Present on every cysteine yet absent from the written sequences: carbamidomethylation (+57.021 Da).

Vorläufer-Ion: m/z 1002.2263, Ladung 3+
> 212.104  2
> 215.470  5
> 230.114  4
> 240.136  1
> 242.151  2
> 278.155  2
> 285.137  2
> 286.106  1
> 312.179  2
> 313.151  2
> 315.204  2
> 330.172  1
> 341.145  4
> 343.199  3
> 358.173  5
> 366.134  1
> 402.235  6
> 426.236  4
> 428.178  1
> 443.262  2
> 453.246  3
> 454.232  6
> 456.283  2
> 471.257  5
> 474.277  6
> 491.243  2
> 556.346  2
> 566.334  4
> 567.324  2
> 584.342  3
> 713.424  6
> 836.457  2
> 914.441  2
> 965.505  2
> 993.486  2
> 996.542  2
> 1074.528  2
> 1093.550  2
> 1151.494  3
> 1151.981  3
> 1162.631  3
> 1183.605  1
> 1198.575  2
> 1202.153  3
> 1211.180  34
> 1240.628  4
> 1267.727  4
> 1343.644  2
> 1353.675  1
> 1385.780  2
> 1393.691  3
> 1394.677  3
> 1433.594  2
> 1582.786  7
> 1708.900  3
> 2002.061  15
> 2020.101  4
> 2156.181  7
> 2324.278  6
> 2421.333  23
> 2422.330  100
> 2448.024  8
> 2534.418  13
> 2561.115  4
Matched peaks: 402.235 -> y4 | 713.424 -> y7 | 1385.780 -> y15 | 2156.181 -> y21 | 2324.278 -> y23 | 2421.333 -> y24 | 1211.180 -> y24++ | 2534.418 -> y25 | 230.114 -> b2 | 358.173 -> b4 | 471.257 -> b5 | 584.342 -> b6 | 1202.153 -> y24-H2O++ | 212.104 -> b2-H2O | 341.145 -> b4-NH3 | 453.246 -> b5-H2O | 454.232 -> b5-NH3 | 566.334 -> b6-H2O | 443.262 -> a5 | 556.346 -> a6 | 996.542 -> precursor-NH3+++ | 240.136 -> int PAA | 242.151 -> int GAI | 343.199 -> int TGAI
Interpretation: QTGAILPPAPFQEIRPPPPAAAAPLTPSAK
Confidence: 0.90
PTMs: none
Chemical formula: C139H222N36O38
Precursor mass error: +0.8 ppm
Intensity explained: 40%
Backbone bonds with an ion: 9 of 29
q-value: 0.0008
From protein: Lipoamide acyltransferase component of branched-chain alpha-keto acid dehydrogenase complex, mitochondrial isoform X1 (dbt, A0AC58IEB8)
Location: 161-190
Order not fixed by the main ion series: Q1-T2, G3-A4, P8-A9, P10-R15, P16-A23, P24-T26, P27-K30

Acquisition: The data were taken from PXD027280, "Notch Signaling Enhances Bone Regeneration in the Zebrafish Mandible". Sample from Danio rerio. Homogenized mandible tissue protein (200 µg) digested by FASP with LysC and trypsin, C18 desalted; nanoUPLC 180 min reversed-phase gradient on Q Exactive HF, positive ESI, Top15 data-dependent HCD. Sample details: material: regenerating mandible tissue. Digested with trypsin. Instrument for these spectra: Q Exactive HF. Multiply charged fragments may be listed at their singly charged m/z, since the data were charge-deconvoluted.